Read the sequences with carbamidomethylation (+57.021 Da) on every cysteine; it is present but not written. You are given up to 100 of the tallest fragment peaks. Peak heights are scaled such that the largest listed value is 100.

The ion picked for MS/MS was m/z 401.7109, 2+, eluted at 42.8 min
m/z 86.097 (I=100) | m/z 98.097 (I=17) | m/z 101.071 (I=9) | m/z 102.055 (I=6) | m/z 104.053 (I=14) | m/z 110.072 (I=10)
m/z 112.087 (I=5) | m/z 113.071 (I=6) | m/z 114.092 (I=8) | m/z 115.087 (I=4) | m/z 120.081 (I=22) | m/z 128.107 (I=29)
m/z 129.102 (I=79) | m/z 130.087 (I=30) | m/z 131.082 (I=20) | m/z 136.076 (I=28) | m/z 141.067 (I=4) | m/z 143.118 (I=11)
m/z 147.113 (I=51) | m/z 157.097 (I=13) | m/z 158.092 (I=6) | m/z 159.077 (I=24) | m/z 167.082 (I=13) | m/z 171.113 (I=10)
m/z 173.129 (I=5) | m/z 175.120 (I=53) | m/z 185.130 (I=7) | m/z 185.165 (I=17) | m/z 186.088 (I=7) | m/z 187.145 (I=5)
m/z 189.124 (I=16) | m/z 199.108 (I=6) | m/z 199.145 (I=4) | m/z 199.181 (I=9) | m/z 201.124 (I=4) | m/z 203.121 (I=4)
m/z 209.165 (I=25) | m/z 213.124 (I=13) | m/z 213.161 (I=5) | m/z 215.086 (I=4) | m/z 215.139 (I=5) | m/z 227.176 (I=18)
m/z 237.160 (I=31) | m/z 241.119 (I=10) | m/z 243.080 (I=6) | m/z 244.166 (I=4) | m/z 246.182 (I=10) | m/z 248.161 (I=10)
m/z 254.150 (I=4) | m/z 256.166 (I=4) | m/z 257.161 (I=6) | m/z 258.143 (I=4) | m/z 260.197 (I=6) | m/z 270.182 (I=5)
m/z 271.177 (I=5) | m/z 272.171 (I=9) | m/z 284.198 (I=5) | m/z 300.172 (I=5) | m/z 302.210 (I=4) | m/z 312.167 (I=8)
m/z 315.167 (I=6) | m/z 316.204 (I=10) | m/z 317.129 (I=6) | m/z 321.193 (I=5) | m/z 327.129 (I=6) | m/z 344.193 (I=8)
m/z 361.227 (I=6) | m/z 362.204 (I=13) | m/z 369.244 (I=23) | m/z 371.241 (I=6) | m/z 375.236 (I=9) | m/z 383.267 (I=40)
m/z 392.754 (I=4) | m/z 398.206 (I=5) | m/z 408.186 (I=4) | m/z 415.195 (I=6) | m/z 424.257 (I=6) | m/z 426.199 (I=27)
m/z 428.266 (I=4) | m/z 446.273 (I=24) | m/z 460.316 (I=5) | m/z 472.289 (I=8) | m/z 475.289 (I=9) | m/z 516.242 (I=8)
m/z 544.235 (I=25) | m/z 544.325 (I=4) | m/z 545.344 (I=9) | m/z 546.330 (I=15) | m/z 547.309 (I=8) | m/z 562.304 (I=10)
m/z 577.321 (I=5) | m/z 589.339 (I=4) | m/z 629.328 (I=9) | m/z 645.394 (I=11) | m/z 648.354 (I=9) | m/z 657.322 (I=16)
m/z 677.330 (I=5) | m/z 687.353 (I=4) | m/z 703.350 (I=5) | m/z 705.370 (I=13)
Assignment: [Delta:H(2)C(2)]-VDGQMVK
Match confidence: 70%
Neutral mass: 801.407 Da
What each peak is: {"a1": 98.097, "imm Q": 101.071, "imm M": 104.053, "y1-H2O": 129.102, "y1-NH3": 130.087, "y1": 147.113, "a2": 213.124, "b2": 241.119, "y2": 246.182, "a4": 398.206, "b4-H2O": 408.186, "b4": 426.199, "y5": 562.304, "y6": 677.330}

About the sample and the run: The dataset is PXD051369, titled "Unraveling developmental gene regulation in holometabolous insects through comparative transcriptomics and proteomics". This one is from Bombyx mori. The sample: material: whole animal; time: pupa, day 3 post-pupation; stage: pupa. The proteins had been digested by trypsin. Mass spectrometer Orbitrap Exploris 480, fragmentation HCD.